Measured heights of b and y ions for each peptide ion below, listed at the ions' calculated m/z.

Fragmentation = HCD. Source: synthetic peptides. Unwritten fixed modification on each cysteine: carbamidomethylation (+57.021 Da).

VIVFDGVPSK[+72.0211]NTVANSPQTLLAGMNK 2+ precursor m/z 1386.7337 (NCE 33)
213.160|82 b2+,261.156|30 y2+,312.228|45 b3+,392.196|14 y3+,449.218|60 y4+,
520.255|77 y5+,574.324|11 b5+,631.345|53 b6+,633.339|61 y6+,730.413|25 b7+,
746.423|20 y7+,847.471|21 y8+,1072.582|100 y10+,1159.614|38 y11+,1273.657|36 y12+,
1344.694|79 y13+,1443.762|23 y14+

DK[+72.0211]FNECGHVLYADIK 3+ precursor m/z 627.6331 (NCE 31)
147.113|56 y1+,260.197|100 y2+,289.134|1 b4++,305.166|1 y5++,316.150|72 b2+,
361.708|1 y6++,375.224|11 y3+,446.261|12 y4+,463.219|15 b3+,479.771|2 y8++,
508.282|3 y9++,577.262|1 b4+,609.324|17 y5+,652.819|1 y11++,706.304|2 b5+,
709.840|1 y12++,722.408|19 y6+,821.477|18 y7+,866.335|1 b6+,867.893|1 b14++,
923.356|1 b7+,958.536|4 y8+,1015.557|7 y9+

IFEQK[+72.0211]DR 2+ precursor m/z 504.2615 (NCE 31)
175.119|18 y1+,261.160|27 b2+,290.146|11 y2+,309.664|3 y4++,374.185|1 y5++,
390.202|3 b3+,447.719|8 y6++,490.262|19 y3+,518.261|1 b4+,618.321|43 y4+,
718.377|1 b5+,747.363|100 y5+,894.432|61 y6+

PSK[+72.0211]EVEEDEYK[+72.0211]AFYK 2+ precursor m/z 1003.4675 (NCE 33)
147.113|43 y1+,185.092|16 b2+,310.176|55 y2+,385.208|46 b3+,457.245|60 y3+,
514.251|100 b4+,528.282|53 y4+,613.319|26 b5+,728.398|30 y5+,891.461|28 y6+,
986.431|22 b8+,1020.504|27 y7+,1135.531|30 y8+,1264.573|24 y9+,1393.616|43 y10+,
1492.684|25 y11+,1621.727|26 y12+

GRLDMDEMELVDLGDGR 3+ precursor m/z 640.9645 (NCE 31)
175.119|96 y1+,232.140|43 y2+,259.140|5 y5++,347.167|11 y3+,404.189|25 y4+,
422.730|2 y8++,442.241|28 b4+,517.273|50 y5+,552.771|5 y10++,573.281|29 b5+,
632.300|100 y6+,731.368|46 y7+,817.351|38 b7+,844.452|3 y8+,948.391|15 b8+,
1077.434|39 b9+,1190.518|11 b10+

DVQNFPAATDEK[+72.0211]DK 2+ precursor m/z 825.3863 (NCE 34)
147.113|8 y1+,215.103|10 b2+,262.140|4 y2+,343.161|14 b3+,457.204|13 b4+,
462.256|11 y3+,523.754|6 y9++,591.298|10 y4+,597.288|1 y10++,604.273|13 b5+,
706.325|6 y5+,807.373|14 y6+,878.410|14 y7+,949.447|12 y8+,1046.500|100 y9+,
1193.568|13 y10+,1307.611|9 y11+,1435.670|1 y12+